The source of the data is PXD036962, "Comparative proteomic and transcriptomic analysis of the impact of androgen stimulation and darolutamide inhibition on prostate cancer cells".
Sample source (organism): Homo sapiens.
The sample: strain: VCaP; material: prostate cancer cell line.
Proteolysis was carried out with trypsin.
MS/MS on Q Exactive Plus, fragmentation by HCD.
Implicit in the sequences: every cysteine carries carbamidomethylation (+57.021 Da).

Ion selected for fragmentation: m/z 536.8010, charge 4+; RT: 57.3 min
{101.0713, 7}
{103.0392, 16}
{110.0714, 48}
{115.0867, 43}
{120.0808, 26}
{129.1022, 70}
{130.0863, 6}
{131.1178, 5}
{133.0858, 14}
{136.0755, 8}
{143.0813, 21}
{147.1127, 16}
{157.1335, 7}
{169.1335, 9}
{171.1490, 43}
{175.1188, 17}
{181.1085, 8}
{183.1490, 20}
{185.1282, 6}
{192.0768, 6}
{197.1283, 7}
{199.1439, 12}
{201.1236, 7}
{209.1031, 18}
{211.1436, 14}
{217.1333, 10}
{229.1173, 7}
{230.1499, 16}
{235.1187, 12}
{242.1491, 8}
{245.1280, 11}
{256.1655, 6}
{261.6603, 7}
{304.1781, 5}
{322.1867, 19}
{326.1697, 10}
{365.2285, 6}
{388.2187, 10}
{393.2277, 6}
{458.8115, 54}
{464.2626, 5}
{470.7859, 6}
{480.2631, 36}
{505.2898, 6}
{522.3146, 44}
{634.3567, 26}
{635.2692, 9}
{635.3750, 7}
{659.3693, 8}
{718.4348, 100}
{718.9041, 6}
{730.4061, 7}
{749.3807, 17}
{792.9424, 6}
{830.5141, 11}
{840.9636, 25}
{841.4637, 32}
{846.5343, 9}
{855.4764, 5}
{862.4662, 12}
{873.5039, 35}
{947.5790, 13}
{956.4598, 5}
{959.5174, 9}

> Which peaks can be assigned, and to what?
{"y1 +R": 175.1188, "y4 +PHL": 522.3146, "y4^2": 261.6603, "y6 +PV": 718.4348, "y7 +K": 846.5343, "y8 +T": 947.5790, "y12^2": 718.9041, "y14^2 +PF": 840.9636, "b2 +AA": 143.0813, "b3 +L": 256.1655, "b5 +AH": 464.2626, "y4-17": 505.2898, "a2": 115.0867, "int(LAH)": 322.1867, "int(ALAH)": 393.2277, "immonium Q": 101.0713, "immonium H": 110.0714, "immonium F": 120.0808, "y14^2+i": 841.4637}

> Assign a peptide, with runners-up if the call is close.
AALAHPFFQDVTKPVPHLR
ID confidence: 99%

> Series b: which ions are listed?
b2, b3 and b5.

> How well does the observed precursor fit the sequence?
Calculated m/z 536.7995 implies an error of +2.7 ppm.

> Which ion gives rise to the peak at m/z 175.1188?
That peak, m/z 175.1188, is y1: the last residue (R), charge 1+.

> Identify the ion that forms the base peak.
The signal at m/z 718.4348 is annotated y6: the last 6 residues (PVPHLR), charge 1+.